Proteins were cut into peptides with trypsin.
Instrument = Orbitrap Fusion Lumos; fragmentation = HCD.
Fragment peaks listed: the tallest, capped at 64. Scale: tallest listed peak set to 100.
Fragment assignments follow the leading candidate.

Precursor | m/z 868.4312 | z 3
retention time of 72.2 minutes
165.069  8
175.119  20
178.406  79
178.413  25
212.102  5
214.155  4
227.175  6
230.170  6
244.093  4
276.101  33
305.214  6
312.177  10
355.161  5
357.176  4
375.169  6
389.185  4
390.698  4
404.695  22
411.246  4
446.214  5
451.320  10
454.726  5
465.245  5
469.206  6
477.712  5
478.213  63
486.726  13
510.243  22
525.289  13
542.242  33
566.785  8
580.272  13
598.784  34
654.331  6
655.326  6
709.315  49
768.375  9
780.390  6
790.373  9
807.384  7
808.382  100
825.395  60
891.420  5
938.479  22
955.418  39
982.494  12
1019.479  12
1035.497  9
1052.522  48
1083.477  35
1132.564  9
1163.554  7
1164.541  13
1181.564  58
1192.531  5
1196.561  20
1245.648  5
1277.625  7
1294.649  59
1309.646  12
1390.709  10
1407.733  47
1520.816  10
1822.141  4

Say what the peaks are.
175.119 -> y1 | 312.177 -> y2 | 411.246 -> y3 | 525.289 -> y4 | 654.331 -> y5 | 768.375 -> y6 | 825.395 -> y7 | 938.479 -> y8 | 1052.522 -> y9 | 1181.564 -> y10 | 1294.649 -> y11 | 1407.733 -> y12 | 1520.816 -> y13 | 465.245 -> b1 | 580.272 -> b2 | 709.315 -> b3 | 808.382 -> b4 | 955.418 -> b5 | 1083.477 -> b6 | 1196.561 -> b7 | 1309.646 -> b8 | 807.384 -> y7-H2O | 1035.497 -> y9-NH3 | 1163.554 -> y10-H2O | 1164.541 -> y10-NH3 | 1277.625 -> y11-NH3 | 1390.709 -> y12-NH3 | 790.373 -> b4-H2O | 891.420 -> b5-CH4SO | 1019.479 -> b6-CH4SO | 1132.564 -> b7-CH4SO | 1245.648 -> b8-CH4SO | 780.390 -> a4 | 227.175 -> int(LL) | 244.093 -> int(EN) | 276.101 -> int(M[+15.9949]Q) | 357.176 -> int(LEN) | 375.169 -> int(VM[+15.9949]Q) | 389.185 -> int(M[+15.9949]QL) | 305.214 -> cleaved tag

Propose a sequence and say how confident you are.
{"[+304.2071]-C[+57.0215]DEVM[+15.9949]QLLLENLGNENVHR": 0.99}

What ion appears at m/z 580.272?
Ion: b2. m/z: 580.272. Corresponds to the first 2 residues (CD), charge 1+.

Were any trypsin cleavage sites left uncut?
No missed cleavages.

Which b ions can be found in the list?
b1, b2, b3, b4, b5, b6, b7 and b8.

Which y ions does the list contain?
y1, y2, y3, y4, y5, y6, y7, y8, y9, y10, y11, y12 and y13.